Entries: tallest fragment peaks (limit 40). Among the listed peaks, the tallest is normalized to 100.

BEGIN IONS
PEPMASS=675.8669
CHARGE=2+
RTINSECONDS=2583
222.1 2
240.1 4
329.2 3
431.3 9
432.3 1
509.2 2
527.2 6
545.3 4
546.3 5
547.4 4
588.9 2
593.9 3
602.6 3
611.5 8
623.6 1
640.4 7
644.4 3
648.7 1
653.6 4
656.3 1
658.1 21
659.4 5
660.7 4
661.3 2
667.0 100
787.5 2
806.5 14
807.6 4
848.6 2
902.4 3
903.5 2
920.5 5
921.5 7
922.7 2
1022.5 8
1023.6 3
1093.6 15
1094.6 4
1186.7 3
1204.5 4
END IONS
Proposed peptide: EKATDFIDK[+57.0215]VK, 75%
Observed mass: 1349.719 Da
Annotated peaks:
ion	m/z
precursor-H2O++	667.0
y9	1093.6
y6	806.5
y3	431.3
y8	1022.5
y10++	611.5
y7	921.5
b5-H2O	527.2
y5	659.4
b8	920.5
y4	546.3
y9 M+1	1094.6
y6 M+1	807.6
b2-H2O	240.1
b5	545.3
b10	1204.5
b10-H2O	1186.7
y8 M+1	1023.6
b8-H2O	902.4
b3	329.2
b7-H2O	787.5
y7 M+1	922.7
y3 M+1	432.3

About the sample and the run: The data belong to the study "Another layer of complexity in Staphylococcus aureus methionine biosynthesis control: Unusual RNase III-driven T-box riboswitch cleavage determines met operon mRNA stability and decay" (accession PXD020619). Sample: Staphylococcus aureus subsp. aureus str. Newman. Experimental condition: strain: Newman; material: cells; medium: chemically defined medium without methionine; treatment: methionine addition after methionine deprivation; dose: 10 mM methionine; time: 240 min after methionine addition; method: Orbitrap Elite, label-free. The enzyme used for digestion was trypsin. Spectra were acquired by CID fragmentation. Fragments were measured at unit resolution, so match them within 0.5 m/z.